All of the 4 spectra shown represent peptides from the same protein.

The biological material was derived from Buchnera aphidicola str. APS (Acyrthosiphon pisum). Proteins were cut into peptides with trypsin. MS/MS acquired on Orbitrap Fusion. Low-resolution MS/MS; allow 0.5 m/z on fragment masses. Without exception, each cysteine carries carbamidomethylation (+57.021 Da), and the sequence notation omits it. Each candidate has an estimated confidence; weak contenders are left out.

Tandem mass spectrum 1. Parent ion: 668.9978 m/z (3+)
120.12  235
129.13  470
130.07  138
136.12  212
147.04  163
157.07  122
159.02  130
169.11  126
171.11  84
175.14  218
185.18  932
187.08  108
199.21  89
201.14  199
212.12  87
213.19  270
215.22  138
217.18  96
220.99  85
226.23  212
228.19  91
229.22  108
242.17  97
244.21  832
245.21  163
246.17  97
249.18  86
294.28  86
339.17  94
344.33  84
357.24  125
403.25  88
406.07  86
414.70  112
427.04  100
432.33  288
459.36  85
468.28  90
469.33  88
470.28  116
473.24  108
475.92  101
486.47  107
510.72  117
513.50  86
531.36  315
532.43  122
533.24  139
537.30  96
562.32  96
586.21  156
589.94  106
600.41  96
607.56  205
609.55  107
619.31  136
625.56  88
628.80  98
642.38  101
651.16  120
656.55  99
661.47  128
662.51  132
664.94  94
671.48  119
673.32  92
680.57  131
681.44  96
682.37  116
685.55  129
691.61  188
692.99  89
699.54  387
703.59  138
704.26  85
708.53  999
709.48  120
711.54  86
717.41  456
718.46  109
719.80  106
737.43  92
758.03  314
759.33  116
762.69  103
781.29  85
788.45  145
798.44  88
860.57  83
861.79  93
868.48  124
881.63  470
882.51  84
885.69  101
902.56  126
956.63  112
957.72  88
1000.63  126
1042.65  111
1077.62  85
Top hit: KDENVVDAEFEEIKDPK, probability 0.99
Identified fragments: 120.12 is F immonium, 129.13 is y1-18, 147.04 is y1, 244.21 is y2 or b2, 586.21 is b5, 600.41 is y5, 703.59 is b12^2+, 881.63 is y15^2+ or b15^2+

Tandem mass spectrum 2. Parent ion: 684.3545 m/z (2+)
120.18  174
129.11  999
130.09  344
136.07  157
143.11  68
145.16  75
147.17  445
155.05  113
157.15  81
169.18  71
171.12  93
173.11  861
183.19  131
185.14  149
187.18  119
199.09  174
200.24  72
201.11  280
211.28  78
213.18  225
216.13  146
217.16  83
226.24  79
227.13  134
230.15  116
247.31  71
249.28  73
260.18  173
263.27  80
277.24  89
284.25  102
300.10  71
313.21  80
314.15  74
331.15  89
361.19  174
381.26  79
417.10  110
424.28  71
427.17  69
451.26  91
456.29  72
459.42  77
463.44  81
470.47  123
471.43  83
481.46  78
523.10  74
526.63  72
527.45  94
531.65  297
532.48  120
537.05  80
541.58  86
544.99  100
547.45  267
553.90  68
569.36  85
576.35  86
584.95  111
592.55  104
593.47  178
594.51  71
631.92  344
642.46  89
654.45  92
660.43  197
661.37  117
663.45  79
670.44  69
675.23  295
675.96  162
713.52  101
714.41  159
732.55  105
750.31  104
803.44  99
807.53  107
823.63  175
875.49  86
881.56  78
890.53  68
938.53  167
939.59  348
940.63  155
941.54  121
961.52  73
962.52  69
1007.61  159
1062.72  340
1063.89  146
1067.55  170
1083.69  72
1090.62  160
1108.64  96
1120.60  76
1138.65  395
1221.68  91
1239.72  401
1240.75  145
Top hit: KTAEDYLGETIK, probability 0.99
Identified fragments: 129.11 is y1-18, 136.07 is Y immonium, 147.17 is y1, 213.18 is b2-17, 230.15 is b2, 260.18 is y2, 284.25 is b3-17, 361.19 is y3, 547.45 is y5, 642.46 is y6-18, 660.43 is y6, 803.44 is b7-18, 823.63 is y7, 938.53 is y8, 1007.61 is b9, 1067.55 is y9, 1090.62 is b10-18, 1108.64 is b10, 1120.60 is y10-18, 1138.65 is y10, 1221.68 is b11, 1239.72 is y11, 1240.75 is y11 iso1

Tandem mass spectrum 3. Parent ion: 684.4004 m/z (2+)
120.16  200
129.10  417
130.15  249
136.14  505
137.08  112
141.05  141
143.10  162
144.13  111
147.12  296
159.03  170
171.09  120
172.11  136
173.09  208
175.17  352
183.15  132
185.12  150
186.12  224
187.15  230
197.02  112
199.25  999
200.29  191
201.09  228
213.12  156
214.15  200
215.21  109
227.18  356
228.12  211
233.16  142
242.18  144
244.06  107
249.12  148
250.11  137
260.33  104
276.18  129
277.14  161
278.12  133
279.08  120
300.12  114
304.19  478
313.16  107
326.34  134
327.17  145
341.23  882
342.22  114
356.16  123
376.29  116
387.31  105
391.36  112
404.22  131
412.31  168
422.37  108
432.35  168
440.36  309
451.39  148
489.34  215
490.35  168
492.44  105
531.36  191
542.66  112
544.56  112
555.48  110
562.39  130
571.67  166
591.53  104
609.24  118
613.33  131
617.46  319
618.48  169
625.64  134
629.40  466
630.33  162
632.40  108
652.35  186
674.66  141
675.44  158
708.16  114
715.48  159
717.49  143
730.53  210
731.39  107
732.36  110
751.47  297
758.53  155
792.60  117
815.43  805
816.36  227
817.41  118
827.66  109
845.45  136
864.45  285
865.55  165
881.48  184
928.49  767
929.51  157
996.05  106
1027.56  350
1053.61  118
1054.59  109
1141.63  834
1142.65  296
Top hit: LINYLVTEFKK, probability 0.99
Identified fragments: 120.16 is F immonium, 129.10 is y1-18, 136.14 is Y immonium, 147.12 is y1, 199.25 is a2, 227.18 is b2, 313.16 is a3, 341.23 is b3, 376.29 is y6^2+, 422.37 is y3, 617.46 is b5, 618.48 is b5 iso1, 652.35 is y5, 675.44 is precursor-18^2+, 751.47 is y6, 864.45 is y7, 865.55 is y7 iso1, 928.49 is b8-18, 1027.56 is y8, 1141.63 is y9, 1142.65 is y9 iso1

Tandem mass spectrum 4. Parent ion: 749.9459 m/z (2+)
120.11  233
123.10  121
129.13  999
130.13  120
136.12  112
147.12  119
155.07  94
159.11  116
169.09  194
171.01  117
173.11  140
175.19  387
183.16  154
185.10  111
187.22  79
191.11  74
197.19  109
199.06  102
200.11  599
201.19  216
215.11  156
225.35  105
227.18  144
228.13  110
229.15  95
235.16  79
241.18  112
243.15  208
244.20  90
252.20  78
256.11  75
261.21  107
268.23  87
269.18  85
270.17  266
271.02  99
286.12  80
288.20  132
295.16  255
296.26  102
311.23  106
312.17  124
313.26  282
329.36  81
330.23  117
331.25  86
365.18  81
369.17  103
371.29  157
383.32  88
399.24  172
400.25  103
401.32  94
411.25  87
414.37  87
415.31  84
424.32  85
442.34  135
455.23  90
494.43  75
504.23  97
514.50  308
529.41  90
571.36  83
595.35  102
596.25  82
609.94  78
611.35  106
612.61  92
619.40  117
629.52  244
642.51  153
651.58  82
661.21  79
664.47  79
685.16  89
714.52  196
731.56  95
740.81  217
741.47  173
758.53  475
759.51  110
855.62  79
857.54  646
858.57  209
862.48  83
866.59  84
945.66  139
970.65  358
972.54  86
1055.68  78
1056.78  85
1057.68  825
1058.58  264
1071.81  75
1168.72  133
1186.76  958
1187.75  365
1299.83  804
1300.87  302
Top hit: AKLESLVEDLILR, probability 0.99
Identified fragments: 175.19 is y1, 183.16 is b2-17, 200.11 is b2, 288.20 is y2, 313.26 is b3, 383.32 is y3-18, 401.32 is y3, 414.37 is a4, 424.32 is b4-18, 442.34 is b4, 514.50 is y4, 529.41 is b5, 629.52 is y5, 642.51 is b6, 714.52 is y12^2+, 758.53 is y6, 759.51 is y6 iso1, 857.54 is y7, 858.57 is y7 iso1, 970.65 is y8, 1057.68 is y9, 1058.58 is y9 iso1, 1168.72 is y10-18, 1186.76 is y10, 1187.75 is y10 iso1, 1299.83 is y11, 1300.87 is y11 iso1

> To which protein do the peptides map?
Chaperone protein DnaK (dnaK, O32464).

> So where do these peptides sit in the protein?
KTAEDYLGETIK (125-136), LINYLVTEFKK (236-246), AKLESLVEDLILR (303-315), KDENVVDAEFEEIKDPK (620-636).

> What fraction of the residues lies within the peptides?
8% (53 of 637 residues).